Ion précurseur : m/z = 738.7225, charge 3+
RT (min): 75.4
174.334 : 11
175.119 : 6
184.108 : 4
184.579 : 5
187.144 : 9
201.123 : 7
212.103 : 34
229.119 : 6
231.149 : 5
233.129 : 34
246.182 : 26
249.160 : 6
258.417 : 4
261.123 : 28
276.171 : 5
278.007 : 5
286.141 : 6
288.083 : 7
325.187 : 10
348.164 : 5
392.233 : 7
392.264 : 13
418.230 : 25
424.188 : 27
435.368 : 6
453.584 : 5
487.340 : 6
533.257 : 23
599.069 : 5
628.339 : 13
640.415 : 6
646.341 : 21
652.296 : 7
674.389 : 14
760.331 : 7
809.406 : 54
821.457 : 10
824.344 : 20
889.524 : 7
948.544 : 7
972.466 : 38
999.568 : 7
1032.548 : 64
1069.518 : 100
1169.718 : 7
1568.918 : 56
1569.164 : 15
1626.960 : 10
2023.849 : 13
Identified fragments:
y9: 1069.52
b9: 1032.55
y7: 809.41
y8: 972.47
int. PY-CO: 233.13
int. PN: 212.10
int. PY: 261.12
int. PYY: 424.19
y2: 246.18
y4: 418.23
y5: 533.26
y6: 646.34
b6: 674.39
int. PNL: 325.19
b7: 821.46
int. LD-CO: 201.12
int. DGD: 288.08
int. PYYID: 652.30
int. GLD: 286.14
int. LD: 229.12
b2: 276.17
int. PN-CO: 184.11
Proposed peptides:
* FKLGLDFPNLPYYIDGDVK | almost certain
Modified residues: none; Chemical formula: C107H156N22O29; Intensity explained: 68%; Bonds covered: 11 of 18; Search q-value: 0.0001; Precursor neutral mass: 2213.146 Da

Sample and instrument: Derived from Schistosoma mansoni. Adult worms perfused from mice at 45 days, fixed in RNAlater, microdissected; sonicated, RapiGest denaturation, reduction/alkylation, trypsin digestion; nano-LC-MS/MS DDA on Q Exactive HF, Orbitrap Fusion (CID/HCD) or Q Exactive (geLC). Conditions of this sample: material: esophageal fragment; time: adult, 45 days after mouse infection. Digestion enzyme: trypsin.